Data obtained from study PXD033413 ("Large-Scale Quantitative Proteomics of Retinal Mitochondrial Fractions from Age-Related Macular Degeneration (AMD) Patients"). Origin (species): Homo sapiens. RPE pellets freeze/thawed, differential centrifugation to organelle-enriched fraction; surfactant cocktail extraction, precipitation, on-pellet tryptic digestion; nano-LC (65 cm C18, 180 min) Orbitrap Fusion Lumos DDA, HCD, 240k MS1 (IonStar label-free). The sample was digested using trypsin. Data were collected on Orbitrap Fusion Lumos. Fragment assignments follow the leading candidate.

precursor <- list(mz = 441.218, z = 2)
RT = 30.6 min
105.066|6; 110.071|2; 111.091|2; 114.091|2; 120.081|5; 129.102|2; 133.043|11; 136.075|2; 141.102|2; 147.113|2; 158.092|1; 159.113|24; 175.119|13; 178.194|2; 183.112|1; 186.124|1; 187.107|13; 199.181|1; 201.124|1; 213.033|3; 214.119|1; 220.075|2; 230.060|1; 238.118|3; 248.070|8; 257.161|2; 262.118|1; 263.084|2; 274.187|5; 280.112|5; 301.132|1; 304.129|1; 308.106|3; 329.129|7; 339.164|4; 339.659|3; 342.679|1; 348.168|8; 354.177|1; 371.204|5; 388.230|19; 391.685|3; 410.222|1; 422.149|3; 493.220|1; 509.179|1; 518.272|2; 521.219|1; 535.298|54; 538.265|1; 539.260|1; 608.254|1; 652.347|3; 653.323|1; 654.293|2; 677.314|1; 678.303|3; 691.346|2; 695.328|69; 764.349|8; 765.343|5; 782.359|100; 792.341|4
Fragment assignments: {"120.081": "imm. F", "133.043": "imm. C(cam)", "158.092": "y_1-NH3", "159.113": "a_2", "175.119": "y_1", "186.124": "internal NV-CO", "187.107": "b_2", "214.119": "internal NV", "220.075": "internal SC(+57.02)-CO", "230.060": "internal SC(+57.02)-H2O", "248.070": "internal SC(+57.02)", "257.161": "y_2-NH3", "262.118": "internal FN", "274.187": "y_2", "280.112": "internal C(+57.02)F-CO", "308.106": "internal C(+57.02)F", "329.129": "b_3-H2O", "339.659": "y_5-NH3 2+", "348.168": "y_5 2+", "371.204": "y_3-NH3", "388.230": "y_3", "391.685": "y_6 2+", "422.149": "internal C(+57.02)FN", "509.179": "internal SC(+57.02)FN", "518.272": "y_4-NH3", "521.219": "internal C(+57.02)FNV", "535.298": "y_4", "608.254": "b_5", "678.303": "y_5-NH3", "695.328": "y_5", "764.349": "y_6-H2O", "782.359": "y_6"}
Peptide candidates:
1. VSC(+57.02)FNVR (confident)
PTMs: carbamidomethylation on C3
Elemental formula: C37H60N12O11S
Explained intensity: 85%
From protein: Integrin alpha-V (ITGAV, P06756)
Protein's organism: Homo sapiens